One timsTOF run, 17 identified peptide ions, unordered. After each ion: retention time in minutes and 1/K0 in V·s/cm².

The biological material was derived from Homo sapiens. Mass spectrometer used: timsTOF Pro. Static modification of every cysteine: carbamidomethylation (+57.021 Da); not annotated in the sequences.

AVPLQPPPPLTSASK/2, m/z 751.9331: 55.8 min, 1/K0 1.013
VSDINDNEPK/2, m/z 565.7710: 20.4 min, 1/K0 0.905
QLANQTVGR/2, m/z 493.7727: 18.6 min, 1/K0 0.814
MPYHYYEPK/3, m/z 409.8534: 30.8 min, 1/K0 0.785
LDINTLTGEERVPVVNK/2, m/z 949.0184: 67.6 min, 1/K0 1.137
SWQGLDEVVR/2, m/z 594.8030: 55.9 min, 1/K0 0.904
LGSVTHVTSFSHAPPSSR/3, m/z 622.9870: 33.2 min, 1/K0 0.901
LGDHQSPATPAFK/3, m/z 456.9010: 30.5 min, 1/K0 0.764
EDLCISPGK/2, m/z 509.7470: 34.5 min, 1/K0 0.849
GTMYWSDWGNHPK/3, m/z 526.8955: 48.2 min, 1/K0 0.767
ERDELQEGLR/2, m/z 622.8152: 26.5 min, 1/K0 0.919
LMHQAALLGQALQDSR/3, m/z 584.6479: 54.3 min, 1/K0 0.836
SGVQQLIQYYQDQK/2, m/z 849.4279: 64.6 min, 1/K0 1.085
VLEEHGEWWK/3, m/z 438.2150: 44.0 min, 1/K0 0.790
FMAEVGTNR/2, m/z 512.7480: 31.9 min, 1/K0 0.857
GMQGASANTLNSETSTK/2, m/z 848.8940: 29.2 min, 1/K0 1.053
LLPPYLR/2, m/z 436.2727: 52.1 min, 1/K0 0.814